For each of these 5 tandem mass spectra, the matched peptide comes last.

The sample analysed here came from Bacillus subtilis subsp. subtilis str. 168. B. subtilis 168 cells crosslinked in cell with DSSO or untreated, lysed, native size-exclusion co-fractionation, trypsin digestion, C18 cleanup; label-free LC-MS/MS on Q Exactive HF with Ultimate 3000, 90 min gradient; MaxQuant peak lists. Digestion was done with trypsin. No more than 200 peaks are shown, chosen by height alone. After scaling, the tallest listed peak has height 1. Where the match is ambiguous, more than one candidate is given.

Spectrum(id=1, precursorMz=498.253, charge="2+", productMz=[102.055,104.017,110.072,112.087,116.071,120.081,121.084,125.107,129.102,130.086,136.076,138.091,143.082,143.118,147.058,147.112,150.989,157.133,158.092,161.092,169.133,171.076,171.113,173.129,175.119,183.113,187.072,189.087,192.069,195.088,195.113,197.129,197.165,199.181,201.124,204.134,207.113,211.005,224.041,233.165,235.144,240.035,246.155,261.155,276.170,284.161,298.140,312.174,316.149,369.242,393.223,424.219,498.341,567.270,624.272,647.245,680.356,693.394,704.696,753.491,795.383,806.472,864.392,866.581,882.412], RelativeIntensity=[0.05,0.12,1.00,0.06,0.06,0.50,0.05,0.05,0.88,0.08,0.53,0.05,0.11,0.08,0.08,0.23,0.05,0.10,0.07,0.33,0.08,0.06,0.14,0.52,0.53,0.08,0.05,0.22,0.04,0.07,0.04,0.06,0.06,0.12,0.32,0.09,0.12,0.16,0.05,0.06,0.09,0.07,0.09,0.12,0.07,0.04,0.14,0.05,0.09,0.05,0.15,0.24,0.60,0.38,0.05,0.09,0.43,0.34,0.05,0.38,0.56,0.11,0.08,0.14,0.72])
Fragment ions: 175.119 y(1), 246.155 y(2), 393.223 y(3), 567.270 y(4), 680.356 y(5), 795.383 y(6), 882.412 y(7), 201.124 b(2), 316.149 b(3), 158.092 y(1)-NH3, 864.392 y(7)-H2O, 183.113 b(2)-H2O, 298.140 b(3)-H2O, 173.129 a(2), 112.087 imm R-NH3, 120.081 imm F, 121.084 imm F M+1
Matches:
#1 LSDLC[+71.0371]FAR | good, 90%

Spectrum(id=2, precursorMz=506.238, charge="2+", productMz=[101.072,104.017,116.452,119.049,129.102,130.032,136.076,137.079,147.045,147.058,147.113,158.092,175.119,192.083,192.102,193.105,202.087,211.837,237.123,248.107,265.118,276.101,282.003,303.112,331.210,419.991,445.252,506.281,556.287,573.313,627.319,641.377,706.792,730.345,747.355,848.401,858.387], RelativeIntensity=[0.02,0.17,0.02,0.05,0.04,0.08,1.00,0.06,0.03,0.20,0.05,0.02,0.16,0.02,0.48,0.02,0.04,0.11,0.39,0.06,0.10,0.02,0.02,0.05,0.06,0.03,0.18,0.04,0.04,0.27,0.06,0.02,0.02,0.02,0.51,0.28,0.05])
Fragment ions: 175.119 y(1), 331.210 y(3), 445.252 y(4), 573.313 y(5), 747.355 y(6), 848.401 y(7), 265.118 b(2), 158.092 y(1)-NH3, 556.287 y(5)-NH3, 237.123 a(2), 248.107 internal-TC[+71.0371]-CO, 276.101 internal-TC[+71.0371], 303.112 internal-C[+71.0371]Q, 101.072 imm Q, 136.076 imm Y, 137.079 imm Y M+1
Matches:
#1 YTC[+71.0371]QNGVR | good, 90%

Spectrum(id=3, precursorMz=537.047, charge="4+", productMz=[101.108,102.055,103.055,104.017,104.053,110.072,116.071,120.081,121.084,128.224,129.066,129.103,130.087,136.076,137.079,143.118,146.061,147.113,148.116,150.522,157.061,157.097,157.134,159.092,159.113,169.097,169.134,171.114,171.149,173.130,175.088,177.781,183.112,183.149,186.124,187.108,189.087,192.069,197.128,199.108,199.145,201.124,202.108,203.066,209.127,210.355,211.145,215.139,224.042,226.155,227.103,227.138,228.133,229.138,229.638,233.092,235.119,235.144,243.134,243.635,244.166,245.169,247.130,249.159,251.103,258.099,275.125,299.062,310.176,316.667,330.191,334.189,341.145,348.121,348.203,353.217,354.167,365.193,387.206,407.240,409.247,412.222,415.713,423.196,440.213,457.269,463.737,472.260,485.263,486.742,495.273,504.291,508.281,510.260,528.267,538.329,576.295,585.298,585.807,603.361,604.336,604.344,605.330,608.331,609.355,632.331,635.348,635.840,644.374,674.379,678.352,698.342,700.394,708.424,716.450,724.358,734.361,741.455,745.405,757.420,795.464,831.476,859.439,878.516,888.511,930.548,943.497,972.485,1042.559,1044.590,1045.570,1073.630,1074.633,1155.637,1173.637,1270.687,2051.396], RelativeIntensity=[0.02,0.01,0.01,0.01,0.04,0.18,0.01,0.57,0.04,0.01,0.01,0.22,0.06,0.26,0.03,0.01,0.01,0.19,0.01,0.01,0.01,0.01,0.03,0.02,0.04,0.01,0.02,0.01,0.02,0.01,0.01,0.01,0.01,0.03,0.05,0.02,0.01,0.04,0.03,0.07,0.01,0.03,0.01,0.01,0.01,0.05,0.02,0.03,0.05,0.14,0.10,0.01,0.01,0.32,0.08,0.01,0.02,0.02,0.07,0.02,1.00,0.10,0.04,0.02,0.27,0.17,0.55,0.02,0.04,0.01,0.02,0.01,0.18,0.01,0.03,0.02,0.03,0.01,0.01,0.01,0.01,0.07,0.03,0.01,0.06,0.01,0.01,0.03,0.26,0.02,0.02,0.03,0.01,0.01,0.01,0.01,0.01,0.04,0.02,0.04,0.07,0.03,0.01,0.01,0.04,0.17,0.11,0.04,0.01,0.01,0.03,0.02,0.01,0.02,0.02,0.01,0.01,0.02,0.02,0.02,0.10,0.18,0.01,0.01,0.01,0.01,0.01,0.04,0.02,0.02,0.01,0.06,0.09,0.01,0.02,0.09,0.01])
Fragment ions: 147.113 y(1), 244.166 y(2), 741.455 y(7), 878.516 y(8), 1074.633 y(10), 644.374 y(12)++, 757.420 y(14)++, 275.125 b(2), 485.263 b(4), 243.134 b(4)++, 632.331 b(5), 316.667 b(5)++, 365.193 b(6)++, 972.485 b(8), 486.742 b(8)++, 129.103 y(1)-H2O, 130.087 y(1)-NH3, 226.155 y(2)-H2O, 227.138 y(2)-NH3, 228.133 y(4)-NH3++, 700.394 y(13)-NH3++, 354.167 b(3)-H2O, 576.295 b(10)-NH3++, 247.130 a(2), 457.269 a(4), 604.336 a(5), 143.118 internal-GL-CO, 169.134 internal-VP-CO, 171.114 internal-GL, 183.149 internal-PL-CO, 197.128 internal-VP, 199.108 internal-PE-CO, 211.145 internal-PL, 227.103 internal-PE, 235.119 internal-HP, 334.189 internal-PVH, 341.145 internal-PEN, 348.203 internal-HPL, 407.240 internal-VHGL, 440.213 internal-PENV, 495.273 internal-HPLF, 504.291 internal-PVHGL, 603.361 internal-PVHGLV, 101.108 imm K, 102.055 imm E, 110.072 imm H, 120.081 imm F, 121.084 imm F M+1, 148.116 y(1) M+1, 243.635 b(4)++ M+1, 245.169 y(2) M+1
Matches:
#1 HHPLFPENVPVHGLVIDPK | firm, 99%
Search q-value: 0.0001

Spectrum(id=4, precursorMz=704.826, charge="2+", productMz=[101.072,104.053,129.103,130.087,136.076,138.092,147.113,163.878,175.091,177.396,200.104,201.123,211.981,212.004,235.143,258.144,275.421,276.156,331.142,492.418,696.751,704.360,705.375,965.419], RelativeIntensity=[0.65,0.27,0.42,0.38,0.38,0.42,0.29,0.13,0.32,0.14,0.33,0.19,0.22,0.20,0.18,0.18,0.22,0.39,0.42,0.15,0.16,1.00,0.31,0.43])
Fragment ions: 147.113 y(1), 276.156 y(2), 965.419 y(8), 331.142 b(3), 129.103 y(1)-H2O, 130.087 y(1)-NH3, 258.144 y(2)-H2O, 175.091 a(2), 200.104 internal-AQ, 201.123 internal-IS, 101.072 imm Q, 104.053 imm M
Matches:
#1 MAQISEQMVDEK | good, 90%
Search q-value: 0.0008

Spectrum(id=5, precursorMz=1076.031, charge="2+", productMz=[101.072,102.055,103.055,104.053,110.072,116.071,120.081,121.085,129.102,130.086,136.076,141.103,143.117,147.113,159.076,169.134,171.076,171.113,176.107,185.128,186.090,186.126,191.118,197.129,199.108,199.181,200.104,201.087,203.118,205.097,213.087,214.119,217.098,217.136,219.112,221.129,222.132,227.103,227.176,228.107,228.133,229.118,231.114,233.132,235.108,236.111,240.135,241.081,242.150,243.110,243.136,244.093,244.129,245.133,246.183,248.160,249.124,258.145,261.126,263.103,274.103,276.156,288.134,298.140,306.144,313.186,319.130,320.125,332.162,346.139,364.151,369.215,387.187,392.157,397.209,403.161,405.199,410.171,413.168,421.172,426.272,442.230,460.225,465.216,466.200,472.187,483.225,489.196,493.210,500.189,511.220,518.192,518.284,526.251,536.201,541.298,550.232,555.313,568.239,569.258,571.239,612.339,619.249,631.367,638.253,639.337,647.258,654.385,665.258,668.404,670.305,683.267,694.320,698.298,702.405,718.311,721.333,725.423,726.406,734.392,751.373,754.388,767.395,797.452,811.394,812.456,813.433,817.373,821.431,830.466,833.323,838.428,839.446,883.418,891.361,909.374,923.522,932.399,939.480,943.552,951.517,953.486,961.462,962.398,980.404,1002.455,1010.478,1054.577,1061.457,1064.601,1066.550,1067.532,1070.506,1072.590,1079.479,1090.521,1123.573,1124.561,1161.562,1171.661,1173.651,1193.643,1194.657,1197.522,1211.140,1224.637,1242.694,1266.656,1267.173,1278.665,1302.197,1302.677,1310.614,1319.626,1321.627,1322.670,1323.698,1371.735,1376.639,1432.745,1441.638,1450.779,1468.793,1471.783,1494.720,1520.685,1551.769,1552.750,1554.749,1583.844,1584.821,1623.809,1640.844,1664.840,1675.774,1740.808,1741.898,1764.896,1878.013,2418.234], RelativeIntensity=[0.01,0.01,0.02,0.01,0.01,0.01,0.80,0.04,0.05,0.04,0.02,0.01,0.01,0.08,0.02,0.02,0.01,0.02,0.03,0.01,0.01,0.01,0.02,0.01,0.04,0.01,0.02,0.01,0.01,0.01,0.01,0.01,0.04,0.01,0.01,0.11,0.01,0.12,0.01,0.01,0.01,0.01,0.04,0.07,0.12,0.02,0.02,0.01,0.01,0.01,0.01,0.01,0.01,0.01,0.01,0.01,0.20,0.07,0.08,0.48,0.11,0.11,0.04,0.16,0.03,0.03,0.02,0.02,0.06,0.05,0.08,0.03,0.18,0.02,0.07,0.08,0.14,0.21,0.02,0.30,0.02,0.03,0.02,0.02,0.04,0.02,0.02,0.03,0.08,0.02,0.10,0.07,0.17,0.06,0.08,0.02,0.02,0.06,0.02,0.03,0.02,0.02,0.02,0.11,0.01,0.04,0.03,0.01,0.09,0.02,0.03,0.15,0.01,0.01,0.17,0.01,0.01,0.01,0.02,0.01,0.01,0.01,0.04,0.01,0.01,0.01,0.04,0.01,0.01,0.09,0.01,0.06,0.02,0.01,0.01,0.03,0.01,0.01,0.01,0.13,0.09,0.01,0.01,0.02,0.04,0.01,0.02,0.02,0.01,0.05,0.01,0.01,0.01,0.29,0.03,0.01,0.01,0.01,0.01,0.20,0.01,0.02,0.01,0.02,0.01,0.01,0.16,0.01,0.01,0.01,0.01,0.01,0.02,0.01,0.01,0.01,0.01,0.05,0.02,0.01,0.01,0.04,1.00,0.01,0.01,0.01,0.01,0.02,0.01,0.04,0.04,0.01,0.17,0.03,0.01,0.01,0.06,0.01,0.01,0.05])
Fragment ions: 147.113 y(1), 276.156 y(2), 405.199 y(3), 518.284 y(4), 631.367 y(5), 702.405 y(6), 830.466 y(7), 943.552 y(8), 1072.590 y(9), 1171.661 y(10), 1242.694 y(11), 1371.735 y(12), 1468.793 y(13), 1640.844 y(15), 1741.898 y(16), 263.103 b(2), 410.171 b(3), 511.220 b(4), 568.239 b(5), 683.267 b(6), 909.374 b(8), 980.404 b(9), 1079.479 b(10), 1520.685 b(14), 129.102 y(1)-H2O, 130.086 y(1)-NH3, 258.145 y(2)-H2O, 387.187 y(3)-H2O, 812.456 y(7)-H2O, 813.433 y(7)-NH3, 1054.577 y(9)-H2O, 1450.779 y(13)-H2O, 1623.809 y(15)-NH3, 392.157 b(3)-H2O, 493.210 b(4)-H2O, 550.232 b(5)-H2O, 665.258 b(6)-H2O, 891.361 b(8)-H2O, 962.398 b(9)-H2O, 1061.457 b(10)-H2O, 235.108 a(2), 483.225 a(4), 1067.532 p-NH3++, 143.117 internal-AV-CO, 159.076 internal-TG, 171.113 internal-AV, 185.128 internal-AL, 199.108 internal-PE-CO, 199.181 internal-LI-CO, 200.104 internal-QA, 201.087 internal-EA, 213.087 internal-DP, 221.129 internal-FT-CO, 227.103 internal-PE, 227.176 internal-LI, 229.118 internal-VE, 231.114 internal-FT-H2O, 242.150 internal-LQ, 243.136 internal-EL, 249.124 internal-FT, 274.103 internal-TGD, 288.134 internal-FTG-H2O, 298.140 internal-PEA, 306.144 internal-FTG, 313.186 internal-LQA, 346.139 internal-DFT-H2O, 364.151 internal-DFT, 397.209 internal-PEAV, 413.168 internal-DPEA, 421.172 internal-DFTG, 426.272 internal-LQAL, 442.230 internal-ELQA, 526.251 internal-PEAVE, 639.337 internal-PEAVEL, 101.072 imm Q, 102.055 imm E, 120.081 imm F, 121.085 imm F M+1, 222.132 internal-FT-CO M+1, 228.107 internal-PE M+1, 236.111 a(2) M+1
Matches:
#1 FDFTGDPEAVELQALIEEK | firm, 99%
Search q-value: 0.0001